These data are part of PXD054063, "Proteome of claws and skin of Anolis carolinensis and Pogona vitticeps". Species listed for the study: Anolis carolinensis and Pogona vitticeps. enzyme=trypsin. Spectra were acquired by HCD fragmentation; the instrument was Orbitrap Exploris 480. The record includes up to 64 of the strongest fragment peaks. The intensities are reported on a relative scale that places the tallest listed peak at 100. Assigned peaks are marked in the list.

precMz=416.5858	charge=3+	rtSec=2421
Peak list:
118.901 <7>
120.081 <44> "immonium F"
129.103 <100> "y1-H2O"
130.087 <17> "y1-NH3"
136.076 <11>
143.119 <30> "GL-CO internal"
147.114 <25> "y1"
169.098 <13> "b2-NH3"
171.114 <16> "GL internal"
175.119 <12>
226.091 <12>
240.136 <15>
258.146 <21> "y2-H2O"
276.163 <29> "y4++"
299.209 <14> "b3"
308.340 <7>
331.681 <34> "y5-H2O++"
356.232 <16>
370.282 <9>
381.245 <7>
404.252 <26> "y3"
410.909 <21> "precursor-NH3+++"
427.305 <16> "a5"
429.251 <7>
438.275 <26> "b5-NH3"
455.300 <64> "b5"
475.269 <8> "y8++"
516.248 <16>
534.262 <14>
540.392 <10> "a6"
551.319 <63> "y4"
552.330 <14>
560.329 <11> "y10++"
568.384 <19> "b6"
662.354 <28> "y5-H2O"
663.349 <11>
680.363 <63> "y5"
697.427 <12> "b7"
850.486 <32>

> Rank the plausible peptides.
KGLVGIEFKEK (confidence 0.99)

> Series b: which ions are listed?
b3, b5, b6 and b7.